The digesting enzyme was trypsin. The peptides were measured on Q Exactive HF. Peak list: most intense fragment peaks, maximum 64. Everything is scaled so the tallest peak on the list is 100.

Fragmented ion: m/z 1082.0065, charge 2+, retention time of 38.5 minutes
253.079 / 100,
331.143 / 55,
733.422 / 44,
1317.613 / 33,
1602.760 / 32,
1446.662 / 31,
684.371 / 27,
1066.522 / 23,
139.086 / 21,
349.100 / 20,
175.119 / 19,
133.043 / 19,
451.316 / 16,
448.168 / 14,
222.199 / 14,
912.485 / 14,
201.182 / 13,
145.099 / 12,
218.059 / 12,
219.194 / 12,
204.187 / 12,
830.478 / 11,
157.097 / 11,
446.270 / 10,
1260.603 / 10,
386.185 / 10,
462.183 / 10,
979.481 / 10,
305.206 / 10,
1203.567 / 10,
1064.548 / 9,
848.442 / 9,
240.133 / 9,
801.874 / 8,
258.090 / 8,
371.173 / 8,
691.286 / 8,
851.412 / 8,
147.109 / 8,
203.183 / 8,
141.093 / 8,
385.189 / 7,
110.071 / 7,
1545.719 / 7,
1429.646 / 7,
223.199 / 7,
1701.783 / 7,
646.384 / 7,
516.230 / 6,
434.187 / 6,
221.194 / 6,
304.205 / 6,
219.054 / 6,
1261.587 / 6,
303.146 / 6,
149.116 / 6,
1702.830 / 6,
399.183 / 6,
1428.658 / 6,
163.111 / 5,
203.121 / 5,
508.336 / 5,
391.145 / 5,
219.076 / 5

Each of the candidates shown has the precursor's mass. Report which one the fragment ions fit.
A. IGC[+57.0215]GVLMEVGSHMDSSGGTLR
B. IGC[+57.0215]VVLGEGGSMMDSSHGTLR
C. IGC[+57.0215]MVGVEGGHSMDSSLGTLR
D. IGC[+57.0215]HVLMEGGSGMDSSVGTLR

The peptide is IGC[+57.0215]MVGVEGGHSMDSSLGTLR (C). In terms of matched b and y ions, the counts are 3 for A, 3 for B, 17 for C and 3 for D.

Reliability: 0.99
Labelled peaks: 110.071: H immonium, 133.043: C(cam) immonium, 157.097: internal VG, 175.119: y1+, 218.059: internal GC[+57.0215], 303.146: a3+, 331.143: b3+, 349.100: internal GC[+57.0215]M, 391.145: internal C[+57.0215]MV, 434.187: a4+, 446.270: y4+, 448.168: internal GC[+57.0215]MV, 462.183: b4+, 646.384: y6+, 733.422: y7+, 801.874: y16++, 848.442: y8+, 851.412: y17++, 979.481: y9+, 1066.522: y10+, 1203.567: y11+, 1260.603: y12+, 1317.613: y13+, 1428.658: y14-H2O+, 1429.646: y14-NH3+, 1446.662: y14+, 1545.719: y15+, 1602.760: y16+